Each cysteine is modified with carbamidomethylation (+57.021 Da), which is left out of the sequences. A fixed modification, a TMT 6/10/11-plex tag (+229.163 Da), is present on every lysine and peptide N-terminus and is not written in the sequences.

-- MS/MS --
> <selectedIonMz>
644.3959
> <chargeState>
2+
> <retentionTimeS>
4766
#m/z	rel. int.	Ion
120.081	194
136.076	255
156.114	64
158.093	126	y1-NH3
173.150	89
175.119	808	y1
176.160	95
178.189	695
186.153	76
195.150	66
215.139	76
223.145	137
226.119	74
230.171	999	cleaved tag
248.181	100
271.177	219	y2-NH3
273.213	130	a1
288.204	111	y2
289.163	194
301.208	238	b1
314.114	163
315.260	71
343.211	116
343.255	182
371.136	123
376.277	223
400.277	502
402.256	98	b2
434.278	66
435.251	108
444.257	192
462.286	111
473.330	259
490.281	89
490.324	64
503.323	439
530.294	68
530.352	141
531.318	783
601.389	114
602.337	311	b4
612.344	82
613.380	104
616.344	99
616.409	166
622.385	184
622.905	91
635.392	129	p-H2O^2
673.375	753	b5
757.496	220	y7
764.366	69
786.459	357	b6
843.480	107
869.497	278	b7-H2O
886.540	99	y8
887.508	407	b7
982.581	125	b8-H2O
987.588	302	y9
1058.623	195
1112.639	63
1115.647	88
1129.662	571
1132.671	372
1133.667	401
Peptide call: ATEAAITILR
P(correct): 0.99
Molecular formula: C54[13C]4H103N14[15N]O17 | Share of listed intensity explained: 40% | Source protein: T-complex protein 1 subunit alpha (TCP1, P17987) | Residues: 517-526 | Taxon: Homo sapiens | Neutral mass: 1286.777 Da | Termini: one end was not made by the enzyme

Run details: The biological source of the sample is Homo sapiens. Cleavage enzyme: trypsin. MS/MS on Q Exactive, fragmentation by HCD.